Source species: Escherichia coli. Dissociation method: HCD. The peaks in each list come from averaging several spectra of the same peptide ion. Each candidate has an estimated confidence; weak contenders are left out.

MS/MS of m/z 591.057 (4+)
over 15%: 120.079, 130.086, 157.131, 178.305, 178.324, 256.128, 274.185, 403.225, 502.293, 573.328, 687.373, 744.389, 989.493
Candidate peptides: {"TTALLTDMNQVLASSAGNAVEVR": 0.90}
Share of listed intensity explained: 56%; Backbone bonds with an ion: 7 of 22; Taxon: Escherichia coli
Matched peaks:
274.19: y2 +VR
403.23: y3 +E
502.29: y4 +V
573.33: y5 +A
687.37: y6 +N
744.39: y7 +G
989.49: y10 +SSA
256.13: b3-H2O